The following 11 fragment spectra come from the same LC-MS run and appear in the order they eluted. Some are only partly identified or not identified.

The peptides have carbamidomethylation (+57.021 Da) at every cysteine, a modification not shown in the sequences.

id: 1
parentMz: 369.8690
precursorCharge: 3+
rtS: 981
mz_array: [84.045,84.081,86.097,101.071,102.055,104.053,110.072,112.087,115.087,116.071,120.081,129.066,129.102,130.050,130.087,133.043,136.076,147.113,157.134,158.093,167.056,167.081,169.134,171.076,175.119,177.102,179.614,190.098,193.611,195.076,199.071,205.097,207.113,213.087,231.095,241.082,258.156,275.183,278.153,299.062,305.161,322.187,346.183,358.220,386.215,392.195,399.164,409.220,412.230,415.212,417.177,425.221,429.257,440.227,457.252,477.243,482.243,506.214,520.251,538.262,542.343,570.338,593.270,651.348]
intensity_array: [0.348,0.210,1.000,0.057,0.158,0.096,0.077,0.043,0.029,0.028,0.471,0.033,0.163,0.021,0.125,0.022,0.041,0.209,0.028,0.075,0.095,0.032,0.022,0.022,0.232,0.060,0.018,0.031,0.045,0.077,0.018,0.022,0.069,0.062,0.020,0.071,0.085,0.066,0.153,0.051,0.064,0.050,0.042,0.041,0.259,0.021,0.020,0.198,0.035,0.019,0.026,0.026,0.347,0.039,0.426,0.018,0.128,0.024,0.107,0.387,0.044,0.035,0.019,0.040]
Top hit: RTQAIESFR (99%)
Formula: C47H78N16O15
Explained peaks: y1 = 175.119 | y2 = 322.187 | y3 = 409.220 | y4 = 538.262 | y5 = 651.348 | b2 = 258.156 | b3 = 386.215 | b3++ = 193.611 | b4 = 457.252 | b5 = 570.338 | y1-NH3 = 158.093 | y2-NH3 = 305.161 | y3-NH3 = 392.195 | y4-H2O = 520.251 | b4-NH3 = 440.227 | a3 = 358.220 | a4 = 429.257 | a5 = 542.343 | imm(E-H2O) = 84.045 | imm(L/I) = 86.097 | imm(Q) = 101.071 | imm(E) = 102.055 | imm(R-NH3) = 112.087 | imm(F) = 120.081

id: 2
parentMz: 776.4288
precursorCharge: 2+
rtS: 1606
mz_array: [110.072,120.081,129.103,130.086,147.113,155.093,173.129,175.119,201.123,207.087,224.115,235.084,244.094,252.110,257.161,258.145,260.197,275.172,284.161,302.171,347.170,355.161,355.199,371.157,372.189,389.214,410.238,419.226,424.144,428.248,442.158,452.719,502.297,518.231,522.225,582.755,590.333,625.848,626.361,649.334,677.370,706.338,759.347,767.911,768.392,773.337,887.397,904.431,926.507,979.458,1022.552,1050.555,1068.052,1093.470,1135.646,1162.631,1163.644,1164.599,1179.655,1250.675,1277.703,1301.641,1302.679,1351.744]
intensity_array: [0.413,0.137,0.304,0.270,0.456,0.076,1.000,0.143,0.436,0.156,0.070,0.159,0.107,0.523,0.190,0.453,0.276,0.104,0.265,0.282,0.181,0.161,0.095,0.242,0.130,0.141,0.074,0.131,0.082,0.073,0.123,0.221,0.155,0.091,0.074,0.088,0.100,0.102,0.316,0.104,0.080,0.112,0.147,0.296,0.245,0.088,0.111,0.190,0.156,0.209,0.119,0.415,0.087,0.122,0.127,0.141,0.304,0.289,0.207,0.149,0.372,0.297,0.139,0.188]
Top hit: SITAPRPPTELNQK (99%)
Formula: C67H114N20O22
Explained peaks: y1 = 147.113 | y2 = 275.172 | y3 = 389.214 | y4 = 502.297 | y8 = 926.507 | y10 = 1179.655 | y10++ = 590.333 | y11 = 1250.675 | y11++ = 625.848 | y12 = 1351.744 | b2 = 201.123 | b3 = 302.171 | b6 = 626.361 | b10 = 1050.555 | b11 = 1163.644 | b12 = 1277.703 | y1-H2O = 129.103 | y1-NH3 = 130.086 | y2-H2O = 257.161 | y2-NH3 = 258.145 | y3-NH3 = 372.189 | y10-NH3 = 1162.631 | b3-H2O = 284.161 | b4-H2O = 355.199 | a2 = 173.129 | a11 = 1135.646 | prec-NH3++ = 767.911

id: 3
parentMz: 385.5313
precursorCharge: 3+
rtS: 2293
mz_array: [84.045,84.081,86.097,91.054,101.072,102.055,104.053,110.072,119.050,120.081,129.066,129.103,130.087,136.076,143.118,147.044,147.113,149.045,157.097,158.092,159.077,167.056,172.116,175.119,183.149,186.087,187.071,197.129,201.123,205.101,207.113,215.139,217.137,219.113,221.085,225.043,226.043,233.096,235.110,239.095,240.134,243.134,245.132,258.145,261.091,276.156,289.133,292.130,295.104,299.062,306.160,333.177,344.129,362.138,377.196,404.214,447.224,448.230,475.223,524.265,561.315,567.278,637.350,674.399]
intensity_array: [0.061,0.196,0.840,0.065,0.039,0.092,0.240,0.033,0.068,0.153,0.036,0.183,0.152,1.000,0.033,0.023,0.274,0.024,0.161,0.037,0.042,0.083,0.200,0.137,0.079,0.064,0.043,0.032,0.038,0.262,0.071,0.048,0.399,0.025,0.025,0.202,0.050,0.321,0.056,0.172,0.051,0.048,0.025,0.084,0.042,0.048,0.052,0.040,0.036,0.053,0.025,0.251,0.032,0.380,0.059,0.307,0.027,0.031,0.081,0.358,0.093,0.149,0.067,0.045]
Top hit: TMELIYAGEK (99%)
Formula: C51H83N11O17S
Explained peaks: y1 = 147.113 | y2 = 276.156 | y3 = 333.177 | y4 = 404.214 | y5 = 567.278 | b2 = 233.096 | b3 = 362.138 | b4 = 475.223 | y1-H2O = 129.103 | y1-NH3 = 130.087 | y2-H2O = 258.145 | b3-H2O = 344.129 | a2 = 205.101 | a4 = 447.224 | internal-AG-CO = 101.072 | internal-AG = 129.066 | internal-GE-CO = 159.077 | internal-GE = 187.071 | internal-YA-CO = 207.113 | internal-EL-CO = 215.139 | internal-YA = 235.110 | internal-EL = 243.134 | internal-ME = 261.091 | internal-YAG = 292.130 | imm(E-H2O) = 84.045 | imm(K-NH3) = 84.081 | imm(L/I) = 86.097 | imm(E) = 102.055 | imm(M) = 104.053 | imm(Y) = 136.076

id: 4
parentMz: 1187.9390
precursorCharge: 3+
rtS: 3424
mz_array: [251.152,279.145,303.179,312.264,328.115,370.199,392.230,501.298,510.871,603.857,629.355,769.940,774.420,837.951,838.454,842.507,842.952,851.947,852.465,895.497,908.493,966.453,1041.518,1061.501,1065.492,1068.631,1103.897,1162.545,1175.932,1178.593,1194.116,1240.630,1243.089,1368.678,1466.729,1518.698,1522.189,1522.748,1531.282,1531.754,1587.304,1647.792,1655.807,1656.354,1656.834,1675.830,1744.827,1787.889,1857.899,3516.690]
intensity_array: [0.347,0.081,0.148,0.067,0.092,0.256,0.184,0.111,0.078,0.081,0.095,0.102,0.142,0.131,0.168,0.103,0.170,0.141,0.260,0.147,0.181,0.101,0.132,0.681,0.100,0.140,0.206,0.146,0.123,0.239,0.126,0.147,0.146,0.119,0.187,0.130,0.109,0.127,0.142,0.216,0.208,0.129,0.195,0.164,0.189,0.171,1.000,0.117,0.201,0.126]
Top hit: HIHLQLVNIHMAASHLPESEQIPSLNSMEQR via the M+2 peak (90%)
Formula: C153H247N47O47S2
Explained peaks: y2 = 303.179 | y9 = 1061.501 | y13 = 1518.698 | y14 = 1647.792 | y15 = 1744.827 | y16 = 1857.899 | y18++ = 1041.518 | y29+++ = 1103.897 | b2 = 251.152 | b4 = 501.298 | b5 = 629.355 | b9 = 1068.631 | b15++ = 851.947 | b16++ = 908.493 | b3-H2O = 370.199 | b14-H2O++ = 774.420 | b15-H2O++ = 842.952

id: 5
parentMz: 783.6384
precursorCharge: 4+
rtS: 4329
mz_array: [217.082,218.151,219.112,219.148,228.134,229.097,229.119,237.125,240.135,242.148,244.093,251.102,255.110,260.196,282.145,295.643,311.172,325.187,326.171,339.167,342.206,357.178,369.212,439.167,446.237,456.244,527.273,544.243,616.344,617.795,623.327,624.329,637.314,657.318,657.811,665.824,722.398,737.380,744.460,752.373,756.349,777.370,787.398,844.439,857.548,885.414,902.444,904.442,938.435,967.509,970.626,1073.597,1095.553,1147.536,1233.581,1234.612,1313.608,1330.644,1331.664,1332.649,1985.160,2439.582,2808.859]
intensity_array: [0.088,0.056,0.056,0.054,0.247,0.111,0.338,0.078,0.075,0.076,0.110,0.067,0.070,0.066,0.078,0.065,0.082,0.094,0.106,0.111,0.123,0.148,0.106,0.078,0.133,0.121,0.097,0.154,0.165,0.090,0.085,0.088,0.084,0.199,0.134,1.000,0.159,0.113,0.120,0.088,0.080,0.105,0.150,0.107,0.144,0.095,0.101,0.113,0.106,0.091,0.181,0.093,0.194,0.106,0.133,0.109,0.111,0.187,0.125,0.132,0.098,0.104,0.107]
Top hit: DILNPVETLTVSETSAEPPSFDGNGINNAK via the M+2 peak (90%)
Formula: C134H213N35O51
Explained peaks: y2 = 218.151 | y4 = 446.237 | y6 = 616.344 | y8 = 787.398 | y9 = 902.444 | y12 = 1233.581 | y13 = 1330.644 | y13++ = 665.824 | b2 = 229.119 | b3 = 342.206 | b4 = 456.244 | y7-NH3++ = 357.178 | y9-NH3 = 885.414 | y13-NH3 = 1313.608 | y13-NH3++ = 657.318 | internal-PPS = 282.145 | internal-NPV = 311.172 | internal-LNP = 325.187 | internal-PVE = 326.171 | internal-PPSFD = 544.243

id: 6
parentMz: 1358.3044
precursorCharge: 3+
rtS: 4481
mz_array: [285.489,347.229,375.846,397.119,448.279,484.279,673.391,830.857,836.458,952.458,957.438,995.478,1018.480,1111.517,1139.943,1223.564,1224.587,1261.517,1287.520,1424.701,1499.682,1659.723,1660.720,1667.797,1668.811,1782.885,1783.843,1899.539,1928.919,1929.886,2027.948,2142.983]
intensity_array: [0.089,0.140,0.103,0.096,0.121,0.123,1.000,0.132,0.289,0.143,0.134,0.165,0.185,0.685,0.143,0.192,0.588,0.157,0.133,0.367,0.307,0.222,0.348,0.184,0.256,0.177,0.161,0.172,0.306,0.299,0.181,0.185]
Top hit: VLSCQNGHVDIFECPSSLVFNDQSLICDYPQTSLK via the M+2 peak (70%); else VLSCQNGHVDIFECPSSLVFN[Deamidated]DQSLICDYPQTSLK via the M+1 peak (20%)
Explained peaks (top candidate): y3 = 347.229 | y4 = 448.279 | y6 = 673.391 | y7 = 836.458 | y9 = 1111.517 | y10 = 1224.587 | y12 = 1424.701 | y14 = 1667.797 | y16 = 1928.919 | y17 = 2027.948 | y33++ = 1929.886 | b9 = 995.478 | b11 = 1223.564 | b13 = 1499.682 | b14 = 1659.723 | b19 = 2142.983 | internal-PSSLV = 484.279 | b14 iso1 = 1660.720 | y14 iso1 = 1668.811

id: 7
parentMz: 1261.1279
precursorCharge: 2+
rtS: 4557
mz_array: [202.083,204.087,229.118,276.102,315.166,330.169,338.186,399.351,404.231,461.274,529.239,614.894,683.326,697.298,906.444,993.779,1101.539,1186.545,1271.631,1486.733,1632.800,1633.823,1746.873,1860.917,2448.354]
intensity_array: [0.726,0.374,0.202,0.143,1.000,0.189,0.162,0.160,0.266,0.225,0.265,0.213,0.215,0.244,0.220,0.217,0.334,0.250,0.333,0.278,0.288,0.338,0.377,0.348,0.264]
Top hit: SNLMTIDLFNTGIGHATQMAWAK via the M+1 peak (90%)
Formula: C111H174N30O33S2
Explained peaks: y3 = 404.231 | y8 = 906.444 | y15 = 1632.800 | y17 = 1860.917 | b2 = 202.083 | b3 = 315.166 | b5-H2O = 529.239 | internal-ID = 229.118 | internal-TID = 330.169

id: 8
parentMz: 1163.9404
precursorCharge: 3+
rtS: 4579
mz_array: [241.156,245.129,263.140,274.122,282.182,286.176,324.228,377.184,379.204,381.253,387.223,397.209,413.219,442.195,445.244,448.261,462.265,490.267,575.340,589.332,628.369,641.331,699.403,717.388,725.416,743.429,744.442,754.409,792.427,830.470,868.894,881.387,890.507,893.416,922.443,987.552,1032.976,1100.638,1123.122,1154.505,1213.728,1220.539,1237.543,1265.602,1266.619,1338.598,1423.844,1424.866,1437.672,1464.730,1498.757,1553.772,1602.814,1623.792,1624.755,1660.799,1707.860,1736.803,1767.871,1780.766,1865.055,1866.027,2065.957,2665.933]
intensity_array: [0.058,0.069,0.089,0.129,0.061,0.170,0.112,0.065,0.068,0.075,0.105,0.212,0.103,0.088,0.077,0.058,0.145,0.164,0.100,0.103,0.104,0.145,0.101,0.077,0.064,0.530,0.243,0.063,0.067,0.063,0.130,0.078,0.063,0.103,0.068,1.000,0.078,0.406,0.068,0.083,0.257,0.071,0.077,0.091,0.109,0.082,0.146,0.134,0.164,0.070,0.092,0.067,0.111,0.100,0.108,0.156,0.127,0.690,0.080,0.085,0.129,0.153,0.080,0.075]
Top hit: SVVTSQENDDAVQHLPTENPIILPFPAIDLSK via the M+2 peak (75%); else SVVTSQEN[Deamidated]DDAVQHLPTENPIILPFPAIDLSK via the M+1 peak (5%)
Explained peaks (top candidate): y4 = 462.265 | y5 = 575.340 | y7 = 743.429 | y8 = 890.507 | y9 = 987.552 | y10 = 1100.638 | y11 = 1213.728 | y13 = 1423.844 | y17 = 1865.055 | b3 = 286.176 | b4 = 387.223 | b15 = 1623.792 | b19++ = 1032.976 | y6-H2O = 628.369 | y7-H2O = 725.416 | y27-H2O++ = 1498.757 | internal-PAI = 282.182 | internal-PII = 324.228 | internal-PAID = 397.209 | internal-PFPA = 413.219 | internal-PTEN = 442.195 | internal-PFPAID = 641.331

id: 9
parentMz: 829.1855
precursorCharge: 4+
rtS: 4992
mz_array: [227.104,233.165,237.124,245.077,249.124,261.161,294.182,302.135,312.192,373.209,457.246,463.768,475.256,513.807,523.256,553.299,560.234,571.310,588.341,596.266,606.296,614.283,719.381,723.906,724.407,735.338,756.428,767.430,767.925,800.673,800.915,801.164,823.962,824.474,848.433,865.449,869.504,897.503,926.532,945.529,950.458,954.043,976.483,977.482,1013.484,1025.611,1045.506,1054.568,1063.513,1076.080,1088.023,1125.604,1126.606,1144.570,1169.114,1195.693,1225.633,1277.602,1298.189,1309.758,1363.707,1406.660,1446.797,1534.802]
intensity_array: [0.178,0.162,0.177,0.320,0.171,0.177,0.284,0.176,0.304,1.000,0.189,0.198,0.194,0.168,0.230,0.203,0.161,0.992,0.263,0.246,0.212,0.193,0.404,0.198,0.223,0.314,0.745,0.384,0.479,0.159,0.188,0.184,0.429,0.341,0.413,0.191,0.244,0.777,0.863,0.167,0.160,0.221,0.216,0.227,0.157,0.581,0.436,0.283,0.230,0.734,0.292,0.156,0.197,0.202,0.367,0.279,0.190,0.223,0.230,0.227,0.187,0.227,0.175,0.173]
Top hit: IPLTYMEQSVDELFLSHNGIVGLGKPTPEK via the M+1 peak (90%)
Formula: C150H238N36O46S
Explained peaks: y3 = 373.209 | y5 = 571.310 | y7 = 756.428 | y8 = 869.504 | y9 = 926.532 | y9++ = 463.768 | y10 = 1025.611 | y12 = 1195.693 | y13 = 1309.758 | y14 = 1446.797 | y14++ = 723.906 | y15++ = 767.430 | y16++ = 823.962 | y17++ = 897.503 | y18++ = 954.043 | y20++ = 1076.080 | y21++ = 1125.604 | y22++ = 1169.114 | y24+++ = 865.449 | b5 = 588.341 | b6 = 719.381 | b7 = 848.433 | b8 = 976.483 | b9 = 1063.513 | b11 = 1277.602 | b12 = 1406.660 | b19++ = 1088.023 | b20++ = 1144.570 | y5-H2O = 553.299 | y18-NH3++ = 945.529 | b9-H2O = 1045.506 | internal-PE = 227.104 | internal-LF-CO = 233.165 | internal-DE = 245.077 | internal-LF = 261.161 | internal-PLT-H2O = 294.182 | internal-SVD = 302.135 | internal-PLT = 312.192 | internal-PLTY = 475.256 | internal-PLTYM = 606.296 | internal-PLTYME = 735.338 | y14++ iso1 = 724.407 | y15++ iso1 = 767.925 | b8 iso1 = 977.482

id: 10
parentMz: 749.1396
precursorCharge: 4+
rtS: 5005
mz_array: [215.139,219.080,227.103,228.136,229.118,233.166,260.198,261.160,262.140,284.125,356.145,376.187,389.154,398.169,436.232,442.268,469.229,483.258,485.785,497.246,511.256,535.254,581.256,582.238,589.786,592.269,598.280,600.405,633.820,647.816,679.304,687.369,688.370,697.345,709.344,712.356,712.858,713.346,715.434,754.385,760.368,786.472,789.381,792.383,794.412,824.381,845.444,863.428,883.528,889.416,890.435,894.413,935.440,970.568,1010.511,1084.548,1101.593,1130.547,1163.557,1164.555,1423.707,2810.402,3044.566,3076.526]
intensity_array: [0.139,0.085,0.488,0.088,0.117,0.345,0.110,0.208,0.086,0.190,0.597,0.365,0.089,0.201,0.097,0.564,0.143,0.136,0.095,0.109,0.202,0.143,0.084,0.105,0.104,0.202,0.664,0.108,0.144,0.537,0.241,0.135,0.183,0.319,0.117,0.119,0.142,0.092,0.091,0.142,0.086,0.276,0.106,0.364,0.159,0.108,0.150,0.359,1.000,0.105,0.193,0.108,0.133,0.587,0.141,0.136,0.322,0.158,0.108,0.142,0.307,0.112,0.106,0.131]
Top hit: IFDICLQGHLPEPEELMSPADNILLK via the M+1 peak (90%)
Formula: C134H214N32O41S2
Explained peaks: y2 = 260.198 | y5 = 600.405 | y6 = 715.434 | y7 = 786.472 | y8 = 883.528 | y8++ = 442.268 | y9 = 970.568 | y9++ = 485.785 | y10 = 1101.593 | b2 = 261.160 | b3 = 376.187 | b7 = 890.435 | b12 = 1423.707 | b12++ = 712.356 | b20-H2O++ = 1130.547 | a2 = 233.166 | internal-PAD = 284.125 | internal-EPE = 356.145 | internal-PADN = 398.169 | internal-LQGH = 436.232 | internal-PEEL = 469.229 | internal-PEPEE = 582.238 | b12++ iso1 = 712.858

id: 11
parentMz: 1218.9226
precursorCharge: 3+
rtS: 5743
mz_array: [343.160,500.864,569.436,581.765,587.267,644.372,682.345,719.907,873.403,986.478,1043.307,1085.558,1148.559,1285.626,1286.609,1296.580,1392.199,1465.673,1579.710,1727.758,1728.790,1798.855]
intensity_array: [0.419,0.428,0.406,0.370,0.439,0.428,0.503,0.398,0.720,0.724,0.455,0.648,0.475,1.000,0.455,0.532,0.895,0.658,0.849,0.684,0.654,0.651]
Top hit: DPGTSSTNILVTVGVDDIAAFDGSASSYMHQLQQK via the M+2 peak (50%)
Explained peaks: y5 = 644.372 | y14 = 1579.710 | b9 = 873.403 | b10 = 986.478 | b11 = 1085.558 | internal-PGTS = 343.160

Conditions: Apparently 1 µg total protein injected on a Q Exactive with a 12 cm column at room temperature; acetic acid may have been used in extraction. Digestion protease: trypsin. For these spectra the fragmentation method was HCD.